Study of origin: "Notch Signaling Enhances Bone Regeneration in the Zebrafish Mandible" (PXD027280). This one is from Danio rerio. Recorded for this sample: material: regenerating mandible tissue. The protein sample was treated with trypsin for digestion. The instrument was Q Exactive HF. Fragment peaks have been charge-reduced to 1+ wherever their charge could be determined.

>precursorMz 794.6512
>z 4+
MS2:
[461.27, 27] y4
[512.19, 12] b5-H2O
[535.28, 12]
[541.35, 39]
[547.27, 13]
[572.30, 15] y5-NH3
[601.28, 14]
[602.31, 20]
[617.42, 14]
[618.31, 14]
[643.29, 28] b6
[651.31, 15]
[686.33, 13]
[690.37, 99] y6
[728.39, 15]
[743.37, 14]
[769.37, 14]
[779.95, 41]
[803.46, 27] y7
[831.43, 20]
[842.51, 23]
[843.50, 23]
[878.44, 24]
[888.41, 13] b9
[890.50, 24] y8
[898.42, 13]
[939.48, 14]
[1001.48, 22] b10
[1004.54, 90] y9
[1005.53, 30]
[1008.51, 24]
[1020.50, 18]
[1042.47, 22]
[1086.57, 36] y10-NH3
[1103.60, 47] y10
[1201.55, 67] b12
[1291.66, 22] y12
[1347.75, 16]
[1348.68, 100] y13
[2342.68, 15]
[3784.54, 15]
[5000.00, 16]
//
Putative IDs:
- EAVDDLGSTLAEVASAAGAVGGMVNSITQSINK, very likely, 90%
Modifications: none; Calculated mass: 3174.5714 Da; Mass error: +1.3 ppm; Backbone bonds with an ion: 12 of 32; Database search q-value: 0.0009; Source protein: Talin-1 isoform X1 (tln1, A0A8M2B1K5); Position in protein: 1822-1854; Order taken from the database: E1-L6, G7-T9, A11-E12, V13-V20, G22-M23, T28-Q29, S30-K33